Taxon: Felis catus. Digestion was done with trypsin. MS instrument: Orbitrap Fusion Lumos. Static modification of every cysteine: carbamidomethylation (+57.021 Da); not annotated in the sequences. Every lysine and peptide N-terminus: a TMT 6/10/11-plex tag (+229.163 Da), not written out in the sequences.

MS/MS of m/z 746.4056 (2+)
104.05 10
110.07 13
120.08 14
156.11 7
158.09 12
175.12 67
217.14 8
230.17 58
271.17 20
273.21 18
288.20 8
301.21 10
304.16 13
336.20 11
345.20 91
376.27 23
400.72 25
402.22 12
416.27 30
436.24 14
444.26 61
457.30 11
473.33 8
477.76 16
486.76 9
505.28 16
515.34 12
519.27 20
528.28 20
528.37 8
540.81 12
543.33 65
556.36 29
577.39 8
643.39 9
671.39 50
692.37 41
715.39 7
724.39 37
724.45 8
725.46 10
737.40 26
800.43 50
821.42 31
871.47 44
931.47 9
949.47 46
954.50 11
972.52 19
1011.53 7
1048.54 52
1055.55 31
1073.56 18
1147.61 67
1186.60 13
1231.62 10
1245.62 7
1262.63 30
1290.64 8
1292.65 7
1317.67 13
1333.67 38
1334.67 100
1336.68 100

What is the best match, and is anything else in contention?
DVVQEATTMLR
Est. probability: 99%

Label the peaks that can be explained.
- 175.12: y1
- 288.20: y2
- 692.37: y6
- 821.42: y7
- 949.47: y8
- 1048.54: y9
- 1147.61: y10
- 345.20: b1
- 444.26: b2
- 543.33: b3
- 671.39: b4
- 800.43: b5
- 871.47: b6
- 972.52: b7
- 1073.56: b8
- 158.09: y1-NH3
- 271.17: y2-NH3
- 402.22: y3-NH3
- 954.50: b7-H2O
- 1055.55: b8-H2O
- 1186.60: b9-H2O
- 416.27: a2
- 515.34: a3
- 643.39: a4
- 737.40: p-H2O++
- 104.05: M immonium
- 230.17: cleaved tag

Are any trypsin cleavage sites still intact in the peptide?
The peptide contains none.